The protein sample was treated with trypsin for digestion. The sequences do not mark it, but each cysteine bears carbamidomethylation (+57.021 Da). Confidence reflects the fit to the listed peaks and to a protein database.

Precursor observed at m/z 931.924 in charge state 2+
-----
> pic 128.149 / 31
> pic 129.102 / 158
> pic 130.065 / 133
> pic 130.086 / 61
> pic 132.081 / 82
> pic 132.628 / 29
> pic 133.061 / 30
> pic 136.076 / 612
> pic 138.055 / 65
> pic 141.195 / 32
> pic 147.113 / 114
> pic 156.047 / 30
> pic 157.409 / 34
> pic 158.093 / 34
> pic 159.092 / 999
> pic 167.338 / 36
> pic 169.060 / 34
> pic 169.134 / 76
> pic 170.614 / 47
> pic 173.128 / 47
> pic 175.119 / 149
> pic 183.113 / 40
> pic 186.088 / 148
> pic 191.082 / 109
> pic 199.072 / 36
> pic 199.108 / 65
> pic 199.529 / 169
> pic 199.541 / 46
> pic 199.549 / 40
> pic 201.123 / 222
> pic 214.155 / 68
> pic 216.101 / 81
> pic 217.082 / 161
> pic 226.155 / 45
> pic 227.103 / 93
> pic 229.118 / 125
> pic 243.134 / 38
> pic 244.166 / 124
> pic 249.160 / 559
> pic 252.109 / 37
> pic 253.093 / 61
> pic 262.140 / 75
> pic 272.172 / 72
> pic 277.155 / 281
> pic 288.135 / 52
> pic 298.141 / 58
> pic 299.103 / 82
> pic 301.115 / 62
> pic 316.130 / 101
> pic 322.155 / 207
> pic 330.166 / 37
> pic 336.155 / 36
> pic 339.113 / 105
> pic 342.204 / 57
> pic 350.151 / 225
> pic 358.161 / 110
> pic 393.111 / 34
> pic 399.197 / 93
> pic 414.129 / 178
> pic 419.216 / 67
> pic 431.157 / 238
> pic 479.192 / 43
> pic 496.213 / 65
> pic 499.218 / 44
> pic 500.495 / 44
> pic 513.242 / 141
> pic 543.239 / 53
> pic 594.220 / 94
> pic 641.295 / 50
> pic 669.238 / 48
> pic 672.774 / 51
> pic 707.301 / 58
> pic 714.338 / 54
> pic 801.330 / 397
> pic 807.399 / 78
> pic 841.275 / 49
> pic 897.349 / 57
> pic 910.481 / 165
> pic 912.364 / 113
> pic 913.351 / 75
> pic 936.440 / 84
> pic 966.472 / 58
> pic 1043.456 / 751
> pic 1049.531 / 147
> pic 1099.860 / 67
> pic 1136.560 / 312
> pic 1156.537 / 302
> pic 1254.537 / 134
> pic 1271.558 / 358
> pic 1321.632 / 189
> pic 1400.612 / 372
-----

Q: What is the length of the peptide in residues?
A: Length: 14 residues.

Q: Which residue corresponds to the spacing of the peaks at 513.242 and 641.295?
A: A residue mass of 128.059, that of glutamine (Q), matches the observed gap of 128.053.

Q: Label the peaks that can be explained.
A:
147.113	y1 +K
262.140	y2 +D
399.197	y3 +H
513.242	y4 +N
641.295	y5 +Q
801.330	y6 +C
1043.456	y8 +LE
1156.537	y9 +L
1271.558	y10 +D
1400.612	y11 +E
277.155	b2 +IY
707.301	b5 +WED
129.102	y1-H2O
130.086	y1-NH3
496.213	y4-NH3
912.364	y7-H2O
913.351	y7-NH3
1254.537	y10-NH3
249.160	a2
243.134	internal-LE
252.109	internal-NH
253.093	internal-HD
288.135	internal-WE-CO
316.130	internal-WE
322.155	internal-YW-CO
342.204	internal-DLL
350.151	internal-YW
431.157	internal-WED
479.192	internal-YWE
594.220	internal-YWED
136.076	imm. Y
159.092	imm. W

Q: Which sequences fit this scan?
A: IYWEDLLECQNHDK
Estimated confidence: 0.99
Likely interfering peptide: DLENANASLELAETSMR, 2+, precursor 932.44. Ions: y1 175.119, b2 229.118, b3 358.161, b5 543.239, y7 807.399, y8 936.440, y9 1049.531, y10 1136.560, y12 1321.632